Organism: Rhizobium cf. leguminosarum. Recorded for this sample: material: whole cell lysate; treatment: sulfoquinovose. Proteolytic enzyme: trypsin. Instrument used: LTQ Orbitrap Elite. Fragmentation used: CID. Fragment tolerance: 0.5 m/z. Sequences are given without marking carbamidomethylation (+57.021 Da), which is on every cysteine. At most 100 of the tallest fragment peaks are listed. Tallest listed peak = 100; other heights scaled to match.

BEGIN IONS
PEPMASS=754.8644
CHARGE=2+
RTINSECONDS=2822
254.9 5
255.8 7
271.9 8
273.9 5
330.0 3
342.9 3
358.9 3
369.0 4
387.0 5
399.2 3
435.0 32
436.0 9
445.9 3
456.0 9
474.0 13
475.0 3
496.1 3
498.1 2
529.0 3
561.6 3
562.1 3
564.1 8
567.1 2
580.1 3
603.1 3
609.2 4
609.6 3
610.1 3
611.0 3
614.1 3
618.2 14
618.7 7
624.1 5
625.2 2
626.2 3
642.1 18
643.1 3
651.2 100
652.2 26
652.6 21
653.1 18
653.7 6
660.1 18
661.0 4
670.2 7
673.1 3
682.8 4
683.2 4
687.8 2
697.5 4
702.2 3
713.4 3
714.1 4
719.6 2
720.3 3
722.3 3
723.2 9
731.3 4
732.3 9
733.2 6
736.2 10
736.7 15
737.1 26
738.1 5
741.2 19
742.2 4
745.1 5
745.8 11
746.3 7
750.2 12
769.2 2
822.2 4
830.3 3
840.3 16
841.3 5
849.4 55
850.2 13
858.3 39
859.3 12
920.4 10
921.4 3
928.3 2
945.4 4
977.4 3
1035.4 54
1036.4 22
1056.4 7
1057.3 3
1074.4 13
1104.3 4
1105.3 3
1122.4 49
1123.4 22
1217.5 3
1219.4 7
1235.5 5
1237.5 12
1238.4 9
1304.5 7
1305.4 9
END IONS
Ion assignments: 651.2 = y5+, 849.4 = y7+, 1035.4 = y9+, 1122.4 = y10+, 858.3 = b9+, 435.0 = y3+, 652.2 = y5+ iso1, 1123.4 = y10+ iso1, 1036.4 = y9+ iso1, 741.2 = b8-H2O+, 660.1 = b7+, 642.1 = b7-H2O+, 840.3 = b9-H2O+, 618.2 = y11++, 850.2 = y7+ iso1, 1074.4 = b11+, 474.0 = b5+, 1237.5 = b12+, 750.2 = y6+, 859.3 = b9+ iso1, 745.8 = prec-H2O++, 920.4 = y8+, 1238.4 = b12+ iso1, 732.3 = y6-H2O+, 456.0 = b5-H2O+, 436.0 = y3+ iso1, 271.9 = y2+, 564.1 = y4+, 1056.4 = b11-H2O+, 1219.4 = b12-H2O+, 1235.5 = y11+, 273.9 = b3+, 369.0 = b4-H2O+, 661.0 = b7+ iso1, 945.4 = b10+, 921.4 = y8+ iso1, 475.0 = b5+ iso1, 1217.5 = y11-H2O+, 830.3 = a9+, 928.3 = b10-NH3+
Putative peptide: GSELSN(+0.98)AVVSEYPR (confident)
Molecular formula: C64H101N17O25
Calculated monoisotopic mass: 1507.7155 Da
Mass error: -0.8 ppm
Explained intensity: 69%
Bonds covered: 10 of 13
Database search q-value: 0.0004
Residues whose order the peaks leave open: G1-E3, P13-R14